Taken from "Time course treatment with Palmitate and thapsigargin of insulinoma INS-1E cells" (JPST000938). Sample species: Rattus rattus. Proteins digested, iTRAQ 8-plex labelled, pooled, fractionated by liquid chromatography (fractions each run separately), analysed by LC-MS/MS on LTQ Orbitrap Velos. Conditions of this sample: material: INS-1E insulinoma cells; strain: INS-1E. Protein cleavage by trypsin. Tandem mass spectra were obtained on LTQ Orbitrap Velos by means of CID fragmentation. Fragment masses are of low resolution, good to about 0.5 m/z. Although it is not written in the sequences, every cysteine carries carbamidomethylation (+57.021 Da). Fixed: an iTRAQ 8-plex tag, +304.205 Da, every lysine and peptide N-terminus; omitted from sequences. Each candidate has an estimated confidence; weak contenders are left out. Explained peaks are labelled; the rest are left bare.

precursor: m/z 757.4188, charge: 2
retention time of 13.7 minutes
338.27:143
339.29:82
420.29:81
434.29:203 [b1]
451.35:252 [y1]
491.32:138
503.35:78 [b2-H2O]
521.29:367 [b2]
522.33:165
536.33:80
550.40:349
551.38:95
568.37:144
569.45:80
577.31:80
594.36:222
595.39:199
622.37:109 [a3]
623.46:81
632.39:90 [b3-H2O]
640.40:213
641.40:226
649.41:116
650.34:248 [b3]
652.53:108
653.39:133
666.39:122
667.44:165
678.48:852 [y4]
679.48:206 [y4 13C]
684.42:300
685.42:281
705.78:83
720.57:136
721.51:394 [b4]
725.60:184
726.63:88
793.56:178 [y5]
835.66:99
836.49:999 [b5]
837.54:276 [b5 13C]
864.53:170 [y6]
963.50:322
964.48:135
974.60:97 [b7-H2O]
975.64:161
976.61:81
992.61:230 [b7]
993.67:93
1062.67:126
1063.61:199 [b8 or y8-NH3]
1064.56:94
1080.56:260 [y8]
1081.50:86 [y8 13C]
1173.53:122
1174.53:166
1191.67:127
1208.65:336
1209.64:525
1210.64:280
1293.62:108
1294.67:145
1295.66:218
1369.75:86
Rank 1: ESEAN(deam)GVAK
P(correct): 98%
Modifications: deamidation on N5; Molecular formula: C50[13C]14H108N16[15N]2O23; Monoisotopic mass: 1512.8245 Da; Explained intensity: 42%; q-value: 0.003; Observed mass: 1512.823 Da